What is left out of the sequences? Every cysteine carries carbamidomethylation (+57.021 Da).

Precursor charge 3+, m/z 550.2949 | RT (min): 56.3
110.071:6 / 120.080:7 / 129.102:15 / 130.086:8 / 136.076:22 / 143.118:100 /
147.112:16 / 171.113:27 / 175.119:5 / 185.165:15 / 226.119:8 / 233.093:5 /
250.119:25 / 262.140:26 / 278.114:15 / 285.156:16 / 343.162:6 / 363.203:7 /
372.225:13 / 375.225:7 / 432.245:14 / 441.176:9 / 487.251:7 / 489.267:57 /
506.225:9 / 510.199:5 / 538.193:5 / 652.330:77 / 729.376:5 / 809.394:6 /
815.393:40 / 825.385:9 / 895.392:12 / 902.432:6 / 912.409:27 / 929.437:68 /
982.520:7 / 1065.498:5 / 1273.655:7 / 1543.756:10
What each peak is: y1 +K (147.11); y3 +PQ (372.23); y4 +D (487.25); y6 +IE (729.38); y9 +GPV (982.52); y12 +PGH (1273.66); y1-H2O (129.10); y1-NH3 (130.09); a2 (185.17); imm H (110.07); imm Y (136.08)
Likeliest peptide: VIYPGHGPVIEDPQK
Confidence: 90%
Modifications: none | Chemical formula: C76H117N19O22 | Share of listed intensity explained: 16% | Protein match: Beta-lactamase-like protein 2 homolog (g.11189, A0A1B6GZG2)
Probable second peptide in the scan: GINYYGGIDK, charge 2, m/z 550.27; its peaks: b2 (171.11); y2 (262.14); b3 (285.16); y3 (375.23); y4 (432.25); y5 (489.27); y6 (652.33); y7 (815.39); y8 (929.44)

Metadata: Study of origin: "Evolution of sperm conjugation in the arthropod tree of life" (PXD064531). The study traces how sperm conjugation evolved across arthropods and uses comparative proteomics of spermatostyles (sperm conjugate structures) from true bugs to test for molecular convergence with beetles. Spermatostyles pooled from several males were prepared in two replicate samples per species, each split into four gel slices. Conditions of this sample: organism: Cuerna striata; material: spermatostyles (pooled from several males); extract: SDS-PAGE gel slice, in-gel tryptic digest; fraction: gel slice 4. Proteolysis was carried out with trypsin. Acquisition was done on Orbitrap Fusion Lumos.